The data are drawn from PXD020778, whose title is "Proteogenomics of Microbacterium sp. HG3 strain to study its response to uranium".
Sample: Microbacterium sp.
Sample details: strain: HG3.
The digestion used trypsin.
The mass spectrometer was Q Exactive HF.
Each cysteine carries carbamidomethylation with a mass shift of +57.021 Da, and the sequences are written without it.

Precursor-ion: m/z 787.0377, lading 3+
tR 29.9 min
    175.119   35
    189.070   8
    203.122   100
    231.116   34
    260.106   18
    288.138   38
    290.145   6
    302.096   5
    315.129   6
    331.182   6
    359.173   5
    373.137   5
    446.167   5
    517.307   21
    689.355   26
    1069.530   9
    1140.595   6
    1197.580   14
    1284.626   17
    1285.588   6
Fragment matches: 175.119 [y1], 290.145 [y2], 517.307 [y4], 689.355 [y6], 1069.530 [y10], 1197.580 [y12], 1284.626 [y13], 231.116 [b2], 288.138 [b3], 359.173 [b4], 203.122 [a2], 331.182 [a4], 189.070 [int. MG], 260.106 [int. MGA], 302.096 [int. ADD], 315.129 [int. GAAD], 373.137 [int. AADD]
Candidate peptides: {"VMGAADDAGSSLSGAGSHVGDVKDR": "good, 90%"}
Formula: C94H155N31O38S; Monoisotopic mass: 2358.0870 Da; Precursor error: +1.8 ppm; Neutral mass: 2358.091 Da; Order not shown by the fragments: V1-M2, A5-L12, G14-A15, G16-V19, G20-D21, V22-K23